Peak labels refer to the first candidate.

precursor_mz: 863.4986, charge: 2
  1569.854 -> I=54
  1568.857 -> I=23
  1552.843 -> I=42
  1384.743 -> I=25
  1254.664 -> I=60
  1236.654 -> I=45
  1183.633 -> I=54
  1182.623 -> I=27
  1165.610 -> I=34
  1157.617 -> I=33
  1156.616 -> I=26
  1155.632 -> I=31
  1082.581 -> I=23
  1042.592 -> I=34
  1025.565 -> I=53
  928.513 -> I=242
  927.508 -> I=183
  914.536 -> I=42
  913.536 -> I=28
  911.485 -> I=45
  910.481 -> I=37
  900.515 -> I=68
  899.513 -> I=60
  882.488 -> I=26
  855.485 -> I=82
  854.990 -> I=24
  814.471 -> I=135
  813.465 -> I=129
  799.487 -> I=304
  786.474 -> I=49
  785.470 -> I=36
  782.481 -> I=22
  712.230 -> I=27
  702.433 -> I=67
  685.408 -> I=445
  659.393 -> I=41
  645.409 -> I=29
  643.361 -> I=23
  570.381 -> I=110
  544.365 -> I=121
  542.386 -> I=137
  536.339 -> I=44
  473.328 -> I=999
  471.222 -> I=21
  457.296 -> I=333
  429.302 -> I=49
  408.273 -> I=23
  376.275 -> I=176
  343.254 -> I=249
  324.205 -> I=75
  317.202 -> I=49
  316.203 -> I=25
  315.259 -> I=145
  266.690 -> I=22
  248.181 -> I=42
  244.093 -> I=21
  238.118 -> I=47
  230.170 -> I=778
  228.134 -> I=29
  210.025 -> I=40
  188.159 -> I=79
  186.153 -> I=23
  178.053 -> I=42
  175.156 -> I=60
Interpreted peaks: internal NI at 228.134 | cleaved tag at 230.170 | internal DQ at 244.093 | a1 at 315.259 | b1 at 343.254 | y1 at 376.275 | a2 at 429.302 | b2 at 457.296 | internal NIDQ at 471.222 | y2 at 473.328 | a3 at 542.386 | y3 at 544.365 | b3 at 570.381 | y4 at 645.409 | b4 at 685.408 | y5 at 702.433 | a5 at 785.470 | y6 at 799.487 | b5 at 813.465 | b5 iso1 at 814.471 | p-NH3(2+) at 854.990 | a6 at 899.513 | a6 iso1 at 900.515 | b6-NH3 at 910.481 | y7 at 913.536 | b6 at 927.508 | y9 at 1156.616 | y9 iso1 at 1157.617 | b9-NH3 at 1165.610 | b9 at 1182.623
Interpretation: [TMT6plex]-LNIDQNPGTAPK[TMT6plex]
Certainty: almost certain, 99%
Also possible: none in contention
Molecular formula: C70[13C]8H130N18[15N]2O23
Backbone bonds with an ion: 11 of 11

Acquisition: Cleavage enzyme: trypsin.